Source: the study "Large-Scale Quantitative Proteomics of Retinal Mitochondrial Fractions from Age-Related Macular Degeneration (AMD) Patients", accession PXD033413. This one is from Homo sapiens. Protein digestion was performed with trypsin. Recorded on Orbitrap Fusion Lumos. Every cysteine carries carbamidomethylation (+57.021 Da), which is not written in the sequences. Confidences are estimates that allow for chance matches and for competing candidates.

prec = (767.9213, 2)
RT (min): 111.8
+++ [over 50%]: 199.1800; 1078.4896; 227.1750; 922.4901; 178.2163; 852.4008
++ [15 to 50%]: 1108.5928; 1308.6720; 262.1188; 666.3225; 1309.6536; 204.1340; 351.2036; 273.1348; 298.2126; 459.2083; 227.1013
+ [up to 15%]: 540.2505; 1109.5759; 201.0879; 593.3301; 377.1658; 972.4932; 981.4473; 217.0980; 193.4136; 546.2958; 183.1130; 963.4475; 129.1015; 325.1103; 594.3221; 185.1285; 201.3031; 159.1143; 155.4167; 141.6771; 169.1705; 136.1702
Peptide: LLAESVTEVEIFGK
How sure: 99%
PTMs: none | Elemental formula: C70H115N15O23 | Calculated monoisotopic mass: 1533.8290 Da | Mass error: -0.6 ppm | Matched intensity: 42% | Species: Homo sapiens | Neutral mass: 1533.828 Da
Annotation: 204.1340 y2, 351.2036 y3, 593.3301 y5, 922.4901 y8, 1108.5928 y10, 1308.6720 y12, 227.1750 b2, 298.2126 b3, 129.1015 y1-18, 199.1800 a2, 459.2083 int(TEVE)